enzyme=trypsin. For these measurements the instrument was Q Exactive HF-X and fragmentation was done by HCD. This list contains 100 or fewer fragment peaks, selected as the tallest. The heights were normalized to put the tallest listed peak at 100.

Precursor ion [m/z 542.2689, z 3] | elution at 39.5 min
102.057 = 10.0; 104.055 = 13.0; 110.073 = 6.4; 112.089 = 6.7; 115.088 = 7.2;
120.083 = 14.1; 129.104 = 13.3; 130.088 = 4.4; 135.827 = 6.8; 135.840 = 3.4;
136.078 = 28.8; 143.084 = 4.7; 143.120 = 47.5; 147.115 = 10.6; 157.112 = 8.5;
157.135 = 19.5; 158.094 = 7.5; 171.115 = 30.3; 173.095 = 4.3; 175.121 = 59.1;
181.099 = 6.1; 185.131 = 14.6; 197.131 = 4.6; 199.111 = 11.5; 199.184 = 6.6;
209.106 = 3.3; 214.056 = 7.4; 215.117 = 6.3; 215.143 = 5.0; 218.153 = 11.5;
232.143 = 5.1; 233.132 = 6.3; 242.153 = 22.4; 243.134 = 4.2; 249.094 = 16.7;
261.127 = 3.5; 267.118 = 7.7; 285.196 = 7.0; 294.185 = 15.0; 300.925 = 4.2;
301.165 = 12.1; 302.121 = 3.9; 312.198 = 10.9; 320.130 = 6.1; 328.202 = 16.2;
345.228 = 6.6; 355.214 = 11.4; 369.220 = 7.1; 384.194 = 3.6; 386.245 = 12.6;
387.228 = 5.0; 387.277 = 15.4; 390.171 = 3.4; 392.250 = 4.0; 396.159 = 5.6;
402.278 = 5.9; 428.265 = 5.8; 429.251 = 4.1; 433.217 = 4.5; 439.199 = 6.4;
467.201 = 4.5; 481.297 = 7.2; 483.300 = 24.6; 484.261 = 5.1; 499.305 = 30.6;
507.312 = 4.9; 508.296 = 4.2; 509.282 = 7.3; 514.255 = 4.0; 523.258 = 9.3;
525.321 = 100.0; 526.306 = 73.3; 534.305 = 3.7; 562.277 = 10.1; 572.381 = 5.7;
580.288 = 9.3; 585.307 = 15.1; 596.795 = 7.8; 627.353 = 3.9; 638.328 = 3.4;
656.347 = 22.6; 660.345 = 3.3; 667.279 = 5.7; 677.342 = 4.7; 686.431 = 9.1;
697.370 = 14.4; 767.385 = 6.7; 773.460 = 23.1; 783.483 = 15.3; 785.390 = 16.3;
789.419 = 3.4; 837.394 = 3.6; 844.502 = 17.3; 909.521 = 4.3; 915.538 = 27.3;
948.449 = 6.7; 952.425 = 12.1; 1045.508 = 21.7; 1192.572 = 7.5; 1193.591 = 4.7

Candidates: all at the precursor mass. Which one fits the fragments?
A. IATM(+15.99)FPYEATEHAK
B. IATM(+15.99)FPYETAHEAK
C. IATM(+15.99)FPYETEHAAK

The peptide is IATM(+15.99)FPYEATEHAK (A).

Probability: 0.99
Assigned peaks: y1 (147.115); y2 (218.153); y3 (355.214); y4 (484.261); y5 (585.307); y6 (656.347); y7 (785.390); y8 (948.449); y9 (1045.508); y9++ (523.258); y10 (1192.572); y10++ (596.795); b2 (185.131); b4 (433.217); b5 (580.288); b6 (677.342); y1-H2O (129.104); y1-NH3 (130.088); y6-H2O (638.328); y7-H2O (767.385); y7-H2O++ (384.194); y9-H2O++ (514.255); b4-CH4SO (369.220); b5-H2O (562.277); a2 (157.135); ATM(+15.99)-H2O internal (302.121); ATM(+15.99) internal (320.130); PYE internal (390.171); ATEH internal (439.199); ATM(+15.99)F internal (467.201); E immonium (102.057); M immonium (104.055); H immonium (110.073); F immonium (120.083); Y immonium (136.078)